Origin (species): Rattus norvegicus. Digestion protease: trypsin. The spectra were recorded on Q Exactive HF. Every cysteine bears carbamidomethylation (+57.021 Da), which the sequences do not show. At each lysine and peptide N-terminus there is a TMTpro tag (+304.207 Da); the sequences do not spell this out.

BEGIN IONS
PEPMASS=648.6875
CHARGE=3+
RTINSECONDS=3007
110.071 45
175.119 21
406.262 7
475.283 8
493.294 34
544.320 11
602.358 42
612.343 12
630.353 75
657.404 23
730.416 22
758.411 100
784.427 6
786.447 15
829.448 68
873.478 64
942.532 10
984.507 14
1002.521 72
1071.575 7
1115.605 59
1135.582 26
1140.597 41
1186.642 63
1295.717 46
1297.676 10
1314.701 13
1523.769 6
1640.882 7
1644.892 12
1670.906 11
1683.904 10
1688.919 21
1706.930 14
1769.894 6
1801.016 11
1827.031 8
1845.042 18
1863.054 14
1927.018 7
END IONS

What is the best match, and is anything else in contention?
TSHQALESELQQLR
Chance of being right: 0.99

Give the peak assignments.
y(1): 175.119
y(4): 544.320
y(5): 657.404
y(6): 786.447
y(7): 873.478
y(8): 1002.521
y(9): 1115.605
y(10): 1186.642
y(11): 1314.701
b(1): 406.262
b(2): 493.294
b(3): 630.353
b(4): 758.411
b(5): 829.448
b(6): 942.532
b(7): 1071.575
y(8)-H2O: 984.507
y(11)-NH3: 1297.676
b(2)-H2O: 475.283
b(3)-H2O: 612.343
b(8)-H2O: 1140.597
a(3): 602.358
a(4): 730.416
imm(H): 110.071

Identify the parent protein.
Pre-B-cell leukemia transcription factor-interacting protein 1 (Pbxip1, A2VD12), residues 318 to 331.

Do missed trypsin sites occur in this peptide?
No.

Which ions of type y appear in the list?
y1, y4, y5, y6, y7, y8, y9, y10 and y11.